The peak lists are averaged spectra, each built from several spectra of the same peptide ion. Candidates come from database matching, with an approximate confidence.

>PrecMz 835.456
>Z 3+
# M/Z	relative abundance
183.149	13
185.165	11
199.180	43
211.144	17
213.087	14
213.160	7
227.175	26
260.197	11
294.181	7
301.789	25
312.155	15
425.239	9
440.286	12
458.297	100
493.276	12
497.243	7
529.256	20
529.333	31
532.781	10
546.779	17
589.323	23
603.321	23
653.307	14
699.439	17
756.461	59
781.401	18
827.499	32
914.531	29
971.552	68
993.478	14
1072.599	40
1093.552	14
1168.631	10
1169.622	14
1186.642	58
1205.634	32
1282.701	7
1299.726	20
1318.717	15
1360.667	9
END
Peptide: LLEHC[+57.0215]KPDVIINTGSAGGLAPTLK
Match probability: 99%
PTMs: carbamidomethylation on C5
Molecular formula: C110H186N30O34S
Calculated mass: 2503.3468 Da
Bonds covered: 17 of 23
Protein: 5'-methylthioadenosine/S-adenosylhomocysteine nucleosidase (mtnN, P0AF12)
Residues: 62-85
Organism: Escherichia coli
Residues the ladder does not order: E3-H4, P7-D8, G18-L19, P21-T22, L23-K24
Fragment matches: 260.197 y(2), 458.297 y(4), 529.333 y(5), 699.439 y(7), 756.461 y(8), 827.499 y(9), 914.531 y(10), 971.552 y(11), 1072.599 y(12), 1186.642 y(13), 1299.726 y(14), 227.175 b(2), 493.276 b(4), 653.307 b(5), 781.401 b(6), 993.478 b(8), 497.243 b(8)(2+), 546.779 b(9)(2+), 1205.634 b(10), 603.321 b(10)(2+), 1318.717 b(11), 440.286 y(4)-18, 1168.631 y(13)-18, 1169.622 y(13)-17, 1282.701 y(14)-17, 199.180 a(2), 185.165 internal VI-28, 213.087 internal PD, 213.160 internal VI, 312.155 internal PDV, 425.239 internal PDVI

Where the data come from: The analysed material came from Escherichia coli. The experiment used HCD for fragmentation.